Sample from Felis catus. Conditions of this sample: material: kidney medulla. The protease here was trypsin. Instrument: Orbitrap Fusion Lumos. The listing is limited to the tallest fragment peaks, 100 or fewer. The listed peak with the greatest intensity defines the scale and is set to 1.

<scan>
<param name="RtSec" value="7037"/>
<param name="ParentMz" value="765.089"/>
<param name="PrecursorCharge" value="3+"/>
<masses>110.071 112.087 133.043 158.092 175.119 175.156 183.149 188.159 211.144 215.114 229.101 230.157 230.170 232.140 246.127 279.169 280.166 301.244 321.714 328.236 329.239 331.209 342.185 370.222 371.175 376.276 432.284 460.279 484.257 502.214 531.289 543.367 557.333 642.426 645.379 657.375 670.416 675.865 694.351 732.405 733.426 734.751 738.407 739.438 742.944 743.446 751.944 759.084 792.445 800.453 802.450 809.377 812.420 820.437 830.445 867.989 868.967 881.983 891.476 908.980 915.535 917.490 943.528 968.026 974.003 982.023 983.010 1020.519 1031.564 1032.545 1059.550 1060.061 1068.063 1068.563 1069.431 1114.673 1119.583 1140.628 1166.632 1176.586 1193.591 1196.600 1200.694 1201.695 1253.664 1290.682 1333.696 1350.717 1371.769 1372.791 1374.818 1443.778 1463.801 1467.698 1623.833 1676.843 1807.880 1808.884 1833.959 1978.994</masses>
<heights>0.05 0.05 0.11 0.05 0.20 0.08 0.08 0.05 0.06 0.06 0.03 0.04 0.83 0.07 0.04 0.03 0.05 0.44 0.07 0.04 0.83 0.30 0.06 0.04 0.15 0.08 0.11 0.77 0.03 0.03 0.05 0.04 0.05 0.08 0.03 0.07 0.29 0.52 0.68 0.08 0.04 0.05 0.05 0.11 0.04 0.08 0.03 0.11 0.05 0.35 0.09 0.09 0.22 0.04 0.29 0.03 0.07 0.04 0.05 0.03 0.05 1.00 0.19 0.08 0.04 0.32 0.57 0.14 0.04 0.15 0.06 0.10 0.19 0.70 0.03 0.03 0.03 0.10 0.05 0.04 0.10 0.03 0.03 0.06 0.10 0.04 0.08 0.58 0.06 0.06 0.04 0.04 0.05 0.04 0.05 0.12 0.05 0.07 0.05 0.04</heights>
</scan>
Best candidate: (+229.16)-VMPIC(+57.02)LPSK(+229.16)DYAEVGR
Conf.: 0.99
Explained intensity: 68%
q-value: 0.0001
From protein: Haptoglobin (E3UTY9)
Protein positions: 203-218
Organism: Felis catus
Observed mass: 2292.245 Da
Residues the ladder does not order: A12-E13
Identified fragments: 230.170 tag ion; 329.239 b1; 460.279 b2; 694.351 y6; 1350.717 y10; 983.010 y15++; 675.865 y10++; 301.244 a1; 800.453 b10++; 982.023 b13++; 331.209 y3; 830.445 b5; 670.416 b4; 812.420 y12++; 175.119 y1; 943.528 b6; 371.175 internal-PIC(+57.02); 759.084 p-H2O+++; 133.043 Imm-C(cam); 432.284 a2; 1253.664 y9; 1060.061 b15++; 802.450 a5; 809.377 y7; 183.149 internal-PI-CO; 732.405 y11++; 1333.696 y10-NH3; 657.375 internal-PSK(+229.16)D; 232.140 y2; 868.967 y13++; 215.114 y2-NH3; 342.185 internal-MPI; 211.144 internal-PI; 1623.833 y12; 891.476 internal-PSK(+229.16)DYA; 1463.801 y11; 1833.959 y14; 531.289 y5; 1166.632 y8; 557.333 b3; 158.092 y1-NH3; 112.087 Imm-R-NH3; 915.535 a6; 742.944 b9++; 881.983 b11++; 1031.564 b14++; 974.003 y15-H2O++; 820.437 internal-PSK(+229.16)DY; 229.101 internal-MP; 484.257 internal-PIC(+57.02)L; 502.214 internal-MPIC(+57.02)